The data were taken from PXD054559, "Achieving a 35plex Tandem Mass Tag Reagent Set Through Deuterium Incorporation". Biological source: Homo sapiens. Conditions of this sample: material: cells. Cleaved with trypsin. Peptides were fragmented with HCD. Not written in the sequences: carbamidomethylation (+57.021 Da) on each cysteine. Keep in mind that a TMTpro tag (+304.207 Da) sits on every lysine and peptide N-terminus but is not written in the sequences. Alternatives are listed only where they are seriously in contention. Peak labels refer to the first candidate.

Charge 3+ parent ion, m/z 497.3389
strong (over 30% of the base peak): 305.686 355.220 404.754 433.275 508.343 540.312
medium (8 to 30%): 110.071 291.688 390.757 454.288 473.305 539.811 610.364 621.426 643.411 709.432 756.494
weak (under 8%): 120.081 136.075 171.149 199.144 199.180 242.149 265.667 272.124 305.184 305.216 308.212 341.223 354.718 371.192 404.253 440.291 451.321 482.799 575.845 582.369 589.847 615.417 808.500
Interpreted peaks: 305.216 tag ion, 433.275 b1+, 451.321 y1+, 508.343 y2+, 615.417 a3+, 621.426 y3+, 643.411 b3+, 756.494 b4+
Candidate: QPLLIIGK, probability 99%
PTMs: only the fixed ones
Precursor error: +4.0 ppm
Protein: 2-hydroxyacyl-CoA lyase 1 (HACL1, Q9UJ83)
Position in protein: 215-222
Protein's organism: Homo sapiens
Measured neutral mass: 1488.995 Da